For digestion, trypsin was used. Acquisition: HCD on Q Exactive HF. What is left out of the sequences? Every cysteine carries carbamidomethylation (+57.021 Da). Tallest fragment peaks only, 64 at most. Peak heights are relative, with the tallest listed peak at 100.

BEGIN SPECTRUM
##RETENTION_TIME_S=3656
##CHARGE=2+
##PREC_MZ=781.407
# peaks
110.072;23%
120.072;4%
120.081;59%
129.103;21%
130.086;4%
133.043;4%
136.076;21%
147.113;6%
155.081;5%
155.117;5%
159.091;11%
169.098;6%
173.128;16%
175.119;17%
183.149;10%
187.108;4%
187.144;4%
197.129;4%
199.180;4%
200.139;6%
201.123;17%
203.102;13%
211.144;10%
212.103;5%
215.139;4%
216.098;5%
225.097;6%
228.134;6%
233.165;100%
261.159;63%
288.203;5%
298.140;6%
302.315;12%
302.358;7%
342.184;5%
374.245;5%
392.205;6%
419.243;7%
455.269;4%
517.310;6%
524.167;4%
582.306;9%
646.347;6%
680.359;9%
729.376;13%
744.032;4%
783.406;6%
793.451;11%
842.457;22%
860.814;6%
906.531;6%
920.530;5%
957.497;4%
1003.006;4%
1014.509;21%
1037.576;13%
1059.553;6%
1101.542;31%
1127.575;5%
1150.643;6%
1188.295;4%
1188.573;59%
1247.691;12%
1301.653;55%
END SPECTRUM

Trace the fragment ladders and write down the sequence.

The neutral mass is 1560.799 Da for the 2+ precursor at m/z 781.407.

y series, reading in from the C-terminus, initial value water plus a proton (19.018):
y1 175.119: +156.101 = R
y2 288.203: +113.084 = L/I
y3 419.243: +131.040 = M
y4 582.306: +163.063 = Y
y5 729.376: +147.070 = F
y6 842.457: +113.081 = L/I
y8 1014.509: +172.052 = possibly D + G (order not shown)
y9 1101.542: +87.033 = S
y10 1188.573: +87.031 = S
y11 1301.653: +113.080 = L/I
From the last y ion up to MH+: 260.15 = possibly F + L/I (order not shown)

b series, read from the N-terminus, beginning at a proton (1.007):
b2 261.159: +260.152 = possibly F + L/I (order not shown)
b3 374.245: +113.086 = L/I

Partial sequence: (260.152 Da)LSS(172.052 Da)LFYMLR. L = Leu or Ile.

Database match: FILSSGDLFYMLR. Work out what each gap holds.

The gap of 260.152 is FI, calculated 260.152.
The gap of 172.052 is GD, calculated 172.048.
Its calculated mass is 1560.801 Da, and the precursor gives 1560.799.

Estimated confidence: 0.99
Identified fragments: 233.165 -> a(2) | 261.159 -> b(2) | 1188.573 -> y(10) | 120.081 -> immonium F | 1301.653 -> y(11) | 1101.542 -> y(9) | 842.457 -> y(6) | 136.076 -> immonium Y | 1014.509 -> y(8) | 175.119 -> y(1) | 201.123 -> int LS | 173.128 -> int LS-CO | 729.376 -> y(5) | 582.306 -> y(4) | 419.243 -> y(3) | 374.245 -> b(3) | 288.203 -> y(2)